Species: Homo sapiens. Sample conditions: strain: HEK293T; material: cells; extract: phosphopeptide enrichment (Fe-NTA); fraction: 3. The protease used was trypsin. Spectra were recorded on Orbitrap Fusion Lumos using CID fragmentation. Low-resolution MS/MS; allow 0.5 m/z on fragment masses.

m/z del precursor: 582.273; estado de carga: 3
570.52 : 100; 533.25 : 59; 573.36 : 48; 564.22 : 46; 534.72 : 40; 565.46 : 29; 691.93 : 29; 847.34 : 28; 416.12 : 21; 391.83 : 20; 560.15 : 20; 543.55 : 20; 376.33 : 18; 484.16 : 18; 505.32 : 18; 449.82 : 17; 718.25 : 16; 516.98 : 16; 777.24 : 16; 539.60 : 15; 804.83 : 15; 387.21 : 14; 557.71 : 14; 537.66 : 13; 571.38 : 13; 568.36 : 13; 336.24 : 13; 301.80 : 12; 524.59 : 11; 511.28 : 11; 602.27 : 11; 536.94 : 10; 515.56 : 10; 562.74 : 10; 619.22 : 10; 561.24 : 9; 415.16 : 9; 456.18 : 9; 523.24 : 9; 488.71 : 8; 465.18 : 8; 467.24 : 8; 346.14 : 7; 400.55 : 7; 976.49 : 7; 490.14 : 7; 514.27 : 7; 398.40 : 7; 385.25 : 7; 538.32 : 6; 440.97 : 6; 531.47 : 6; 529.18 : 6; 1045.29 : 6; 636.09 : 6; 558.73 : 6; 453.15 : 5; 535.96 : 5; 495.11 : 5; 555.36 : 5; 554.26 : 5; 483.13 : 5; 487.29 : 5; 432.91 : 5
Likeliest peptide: (tmt)-EMEVEES(ph)PEK(tmt)
Confidence: firm
Monoisotopic mass: 1743.8044 Da; Share of listed intensity explained: 24%; Bonds covered: 8 of 9; Protein: Formin-binding protein 4 (FNBP4, Q8N3X1); Species: Homo sapiens; Neutral mass: 1743.797 Da
Fragment assignments:
- 301.80: y3²⁺
- 376.33: y1
- 385.25: y4²⁺
- 449.82: y5²⁺
- 465.18: y6-H3PO4²⁺
- 487.29: y2-H2O
- 488.71: b6²⁺
- 490.14: b2
- 505.32: y2
- 514.27: y6²⁺
- 523.24: b7-H3PO4²⁺
- 564.22: y7²⁺
- 602.27: y3
- 619.22: b3
- 718.25: b4
- 847.34: b5
- 976.49: b6